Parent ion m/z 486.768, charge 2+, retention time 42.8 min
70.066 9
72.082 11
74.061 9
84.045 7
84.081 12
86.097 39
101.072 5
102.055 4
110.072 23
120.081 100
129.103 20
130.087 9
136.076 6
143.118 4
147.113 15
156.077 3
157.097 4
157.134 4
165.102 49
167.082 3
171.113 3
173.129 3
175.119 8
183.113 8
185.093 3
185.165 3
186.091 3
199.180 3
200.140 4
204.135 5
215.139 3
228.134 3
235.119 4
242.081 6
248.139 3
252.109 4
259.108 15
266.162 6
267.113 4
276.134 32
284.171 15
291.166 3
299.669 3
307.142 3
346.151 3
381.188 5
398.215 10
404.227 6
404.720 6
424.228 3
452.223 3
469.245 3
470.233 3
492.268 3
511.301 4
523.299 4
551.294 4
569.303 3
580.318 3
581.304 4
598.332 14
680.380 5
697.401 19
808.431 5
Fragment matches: {"y1": 147.11, "y2": 284.17, "y3": 398.22, "y4": 511.30, "y5": 598.33, "y5++": 299.67, "y6": 697.40, "b2": 276.13, "y1-H2O": 129.10, "y1-NH3": 130.09, "y2-H2O": 266.16, "y3-NH3": 381.19, "y5-H2O": 580.32, "y5-NH3": 581.30, "y6-NH3": 680.38, "y7-NH3": 808.43, "y7-H2O++": 404.23, "y7-NH3++": 404.72, "b2-NH3": 259.11, "a2": 248.14, "internal QV-CO": 200.14, "internal QV": 228.13, "internal NH": 252.11, "internal SINH": 452.22, "imm(V)": 72.08, "imm(Q-NH3)": 84.05, "imm(K-NH3)": 84.08, "imm(L/I)": 86.10, "imm(Q)": 101.07, "imm(H)": 110.07, "imm(F)": 120.08}
Peptide candidates:
1) FQVSINHK	99%
Molecular formula: C44H69N13O12 | Monoisotopic mass: 971.5189 Da | Matched intensity: 69% | Cleavages seen: 6 of 7 | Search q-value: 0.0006 | Protein's organism: Caenorhabditis elegans | Precursor neutral mass: 971.521 Da

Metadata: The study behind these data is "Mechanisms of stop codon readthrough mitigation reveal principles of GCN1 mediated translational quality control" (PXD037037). Organisms in this study: Caenorhabditis elegans and Homo sapiens. Digestion protease: trypsin. The peptide ions were fragmented by HCD; the mass spectrometer was Q Exactive HF.